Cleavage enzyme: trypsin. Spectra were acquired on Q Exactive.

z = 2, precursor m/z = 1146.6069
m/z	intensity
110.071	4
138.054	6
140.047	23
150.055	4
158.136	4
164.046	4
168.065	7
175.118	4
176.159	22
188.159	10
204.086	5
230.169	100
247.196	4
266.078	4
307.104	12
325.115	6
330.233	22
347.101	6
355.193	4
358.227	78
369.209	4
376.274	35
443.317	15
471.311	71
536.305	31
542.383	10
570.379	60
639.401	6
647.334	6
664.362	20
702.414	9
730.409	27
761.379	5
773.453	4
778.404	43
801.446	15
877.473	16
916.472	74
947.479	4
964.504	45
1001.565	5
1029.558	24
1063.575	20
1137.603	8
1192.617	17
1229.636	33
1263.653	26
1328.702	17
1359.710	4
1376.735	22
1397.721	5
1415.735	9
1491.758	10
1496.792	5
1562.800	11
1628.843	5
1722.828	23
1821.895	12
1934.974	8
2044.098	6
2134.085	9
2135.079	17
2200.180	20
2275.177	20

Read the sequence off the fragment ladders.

The precursor has m/z 1146.6069 and charge 2+, which gives a neutral mass of 2291.199 Da.

y ions, from the C-terminus, starting at water plus a proton (19.018):
y1 376.274: +357.256 = K(+229.16)
y2 536.305: +160.031 = C(+57.02)
y3 664.362: +128.057 = Q
y4 778.404: +114.042 = N
y5 877.473: +99.069 = V
y6 964.504: +87.031 = S
y7 1063.575: +99.071 = V
y8 1192.617: +129.042 = E
y9 1263.653: +71.036 = A
y10 1376.735: +113.082 = L/I
y11 1491.758: +115.023 = D
y12 1562.800: +71.042 = A
y13 1722.828: +160.028 = C(+57.02)
y14 1821.895: +99.067 = V
y15 1934.974: +113.079 = L/I
The last y ion falls 357.23 short of MH+, which corresponds to Q with the terminal +229.16

b series, N-terminal end first, starting from the mass of a proton (1.007):
b1 358.227: +357.220 = Q with the terminal +229.16
b2 471.311: +113.084 = L/I
b3 570.379: +99.068 = V
b4 730.409: +160.030 = C(+57.02)
b5 801.446: +71.037 = A
b6 916.472: +115.026 = D
b7 1029.558: +113.086 = L/I
b9 1229.636: +200.078 = a gap that fits A + E (order open)
b10 1328.702: +99.066 = V
b11 1415.735: +87.033 = S
b13 1628.843: +213.108 = a gap that fits G + R, or N + V (order open)
From the last b ion up to MH+ less water: 645.35 = a stretch that the mass alone does not identify

The peptide that matches is [+229.1629]-QLVC[+57.0215]ADIAEVSVNQC[+57.0215]K[+229.1629], with a calculated mass of 2291.202 Da. These steps cannot tell L from I.

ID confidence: near certain
Ions assigned: 230.17 = whole tag | 330.23 = a1 | 347.10 = internal-C[+57.0215]AD | 358.23 = b1 | 376.27 = y1 | 443.32 = a2 | 471.31 = b2 | 536.31 = y2 | 542.38 = a3 | 570.38 = b3 | 647.33 = y3-NH3 | 664.36 = y3 | 702.41 = a4 | 730.41 = b4 | 761.38 = y4-NH3 | 773.45 = a5 | 778.40 = y4 | 801.45 = b5 | 877.47 = y5 | 916.47 = b6 | 947.48 = y6-NH3 | 964.50 = y6 | 1001.57 = a7 | 1029.56 = b7 | 1063.58 = y7 | 1137.60 = prec-H2O²⁺ | 1192.62 = y8 | 1229.64 = b9 | 1263.65 = y9 | 1328.70 = b10 | 1359.71 = y10-NH3 | 1376.74 = y10 | 1397.72 = b11-H2O | 1415.74 = b11 | 1491.76 = y11 | 1496.79 = b12-H2O | 1562.80 = y12 | 1628.84 = b13 | 1722.83 = y13 | 1821.90 = y14 | 1934.97 = y15